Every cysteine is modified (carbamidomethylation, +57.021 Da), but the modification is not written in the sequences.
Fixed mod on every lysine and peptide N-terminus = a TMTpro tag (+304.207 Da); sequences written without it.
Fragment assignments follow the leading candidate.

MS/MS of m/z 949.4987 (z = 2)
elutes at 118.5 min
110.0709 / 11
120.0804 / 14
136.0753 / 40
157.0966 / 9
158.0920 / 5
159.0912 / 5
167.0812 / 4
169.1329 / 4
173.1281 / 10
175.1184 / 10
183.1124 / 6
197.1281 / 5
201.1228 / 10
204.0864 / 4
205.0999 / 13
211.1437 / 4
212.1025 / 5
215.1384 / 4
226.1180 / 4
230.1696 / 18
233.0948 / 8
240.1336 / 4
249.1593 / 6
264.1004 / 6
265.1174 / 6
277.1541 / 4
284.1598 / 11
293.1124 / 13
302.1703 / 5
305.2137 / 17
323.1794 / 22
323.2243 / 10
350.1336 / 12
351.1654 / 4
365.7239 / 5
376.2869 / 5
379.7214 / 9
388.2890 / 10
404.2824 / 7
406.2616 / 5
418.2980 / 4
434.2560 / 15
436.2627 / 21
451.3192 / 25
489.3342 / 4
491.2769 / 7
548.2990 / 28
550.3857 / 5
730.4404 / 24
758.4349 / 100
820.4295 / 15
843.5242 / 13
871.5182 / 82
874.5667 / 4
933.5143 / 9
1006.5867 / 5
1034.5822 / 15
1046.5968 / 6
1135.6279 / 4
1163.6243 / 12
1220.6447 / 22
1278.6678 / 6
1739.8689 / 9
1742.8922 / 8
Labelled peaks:
136.0753,imm. Y
173.1281,int. IS-CO
183.1124,int. IS-H2O
197.1281,int. LT-H2O
201.1228,int. IS
205.0999,int. TM-CO
211.1437,int. PL
212.1025,int. GGP
215.1384,int. LT
233.0948,int. TM
249.1593,int. LY-CO
264.1004,y2
265.1174,int. YE-CO
277.1541,int. LY
284.1598,int. SLT-H2O
293.1124,int. YE
302.1703,int. SLT
305.2137,intact tag
350.1336,int. YEG
406.2616,a1
434.2560,b1
491.2769,b2
548.2990,b3
730.4404,a5
758.4349,b5
843.5242,a6
871.5182,b6
1006.5867,a7
1034.5822,b7
1135.6279,a8
1163.6243,b8
1220.6447,b9
Top candidate: EGGPLLYEGISLTMN (99%)
Modified residues: only the fixed ones
Chemical formula: C78[13C]7H137N17[15N]2O27S
Monoisotopic mass: 1896.9828 Da
Mass error: +0.0 ppm
Intensity explained: 65%
From protein: Prolyl 3-hydroxylase 1 (P3h1, Q3V1T4)
Residues: 451-465
Protein's organism: Mus musculus
Specificity: one end was not made by the enzyme
Order taken from the database: P4-L5, I10-T13, M14-N15

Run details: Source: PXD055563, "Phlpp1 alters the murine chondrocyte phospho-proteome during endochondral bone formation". Sample from Mus musculus. Experimental condition: material: chondrocytes; extract: total protein (unenriched); fraction: 02. Peptides were generated by digestion with trypsin. The mass spectrometer was Orbitrap Fusion Lumos.